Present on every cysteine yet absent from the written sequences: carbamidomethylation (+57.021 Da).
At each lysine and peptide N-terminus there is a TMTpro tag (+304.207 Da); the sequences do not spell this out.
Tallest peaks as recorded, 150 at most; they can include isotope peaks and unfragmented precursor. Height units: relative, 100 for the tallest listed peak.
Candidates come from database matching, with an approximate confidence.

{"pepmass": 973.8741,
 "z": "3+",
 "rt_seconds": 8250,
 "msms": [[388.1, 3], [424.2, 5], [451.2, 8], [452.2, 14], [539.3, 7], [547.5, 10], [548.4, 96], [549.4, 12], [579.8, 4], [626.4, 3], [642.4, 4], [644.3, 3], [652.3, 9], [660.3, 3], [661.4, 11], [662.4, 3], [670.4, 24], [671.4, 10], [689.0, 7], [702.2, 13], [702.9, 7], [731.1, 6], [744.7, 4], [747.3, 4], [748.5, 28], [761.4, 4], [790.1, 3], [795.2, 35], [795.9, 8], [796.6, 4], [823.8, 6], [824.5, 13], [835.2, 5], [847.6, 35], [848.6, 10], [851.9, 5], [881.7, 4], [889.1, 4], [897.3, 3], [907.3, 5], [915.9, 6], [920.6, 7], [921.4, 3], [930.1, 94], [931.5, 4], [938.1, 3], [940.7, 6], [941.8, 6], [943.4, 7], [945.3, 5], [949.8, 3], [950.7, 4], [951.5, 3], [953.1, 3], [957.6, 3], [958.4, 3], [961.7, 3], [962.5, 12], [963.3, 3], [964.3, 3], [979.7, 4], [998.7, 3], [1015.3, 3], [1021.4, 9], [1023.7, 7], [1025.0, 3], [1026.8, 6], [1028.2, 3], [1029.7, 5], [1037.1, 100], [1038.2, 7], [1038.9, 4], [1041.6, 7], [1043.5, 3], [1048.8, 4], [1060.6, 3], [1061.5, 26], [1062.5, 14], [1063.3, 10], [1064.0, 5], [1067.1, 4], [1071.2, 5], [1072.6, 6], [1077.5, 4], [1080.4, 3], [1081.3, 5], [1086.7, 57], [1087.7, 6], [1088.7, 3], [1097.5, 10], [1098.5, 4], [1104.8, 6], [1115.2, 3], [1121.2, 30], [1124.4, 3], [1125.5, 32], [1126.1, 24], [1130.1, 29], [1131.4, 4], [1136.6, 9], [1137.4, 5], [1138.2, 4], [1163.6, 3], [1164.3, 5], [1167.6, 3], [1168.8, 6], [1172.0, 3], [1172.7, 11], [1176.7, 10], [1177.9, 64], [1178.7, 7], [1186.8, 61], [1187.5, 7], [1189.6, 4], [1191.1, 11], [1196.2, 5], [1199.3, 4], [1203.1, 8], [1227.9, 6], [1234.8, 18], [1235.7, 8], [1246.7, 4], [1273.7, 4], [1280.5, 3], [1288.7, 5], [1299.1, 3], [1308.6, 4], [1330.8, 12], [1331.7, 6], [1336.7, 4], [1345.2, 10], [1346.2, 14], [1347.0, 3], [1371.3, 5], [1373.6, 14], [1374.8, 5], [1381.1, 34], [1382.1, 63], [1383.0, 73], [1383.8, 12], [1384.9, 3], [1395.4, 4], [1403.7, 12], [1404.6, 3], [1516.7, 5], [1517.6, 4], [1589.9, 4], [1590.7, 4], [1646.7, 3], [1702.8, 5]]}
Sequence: FSMPGFKGEGPDVDVSLPK, 99%
Modifications: only the fixed ones
Bond coverage: 14 of 18
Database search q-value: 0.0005
Residues whose order the peaks leave open: P4-K7, G8-E9
What each peak is:
| m/z | ion |
|---|---|
| 451.2 | y1 |
| 452.2 | b1 |
| 539.3 | b2 |
| 548.4 | y2 |
| 549.4 | y2 isotope |
| 652.3 | b3-H2O |
| 661.4 | y3 |
| 662.4 | y3 isotope |
| 670.4 | b3 |
| 671.4 | b3 isotope |
| 748.5 | y4 |
| 795.2 | b9^2+ |
| 847.6 | y5 |
| 848.6 | y5 isotope |
| 930.1 | b12^2+ |
| 962.5 | y6 |
| 1037.1 | b14^2+ |
| 1061.5 | y7 |
| 1062.5 | y7 isotope |
| 1086.7 | b15^2+ |
| 1121.2 | b16-H2O^2+ |
| 1125.5 | y16^2+ |
| 1130.1 | b16^2+ |
| 1176.7 | y8 |
| 1177.9 | b17-H2O^2+ |
| 1186.8 | b17^2+ |
| 1191.1 | y17^2+ |
| 1234.8 | y18^2+ |
| 1273.7 | y9 |
| 1330.8 | y10 |
| 1331.7 | y10 isotope |
| 1403.7 | b7 |
| 1404.6 | b7 isotope |
| 1589.9 | b9 |
| 1590.7 | b9 isotope |

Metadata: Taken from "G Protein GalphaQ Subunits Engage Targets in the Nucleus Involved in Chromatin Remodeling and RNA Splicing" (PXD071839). The sample is from Homo sapiens. Experimental condition: strain: HEK293A; material: cells; extract: streptavidin pulldown of biotinylated proteins; multiplexed conditions: Galphaq(Q209L)-TurboID, Galphaq(wild type)-TurboID, TurboID-CaaX control. The protease used was trypsin. Fragmentation was carried out by CID, with Orbitrap Fusion as the instrument. Fragment masses are of low resolution, good to about 0.5 m/z.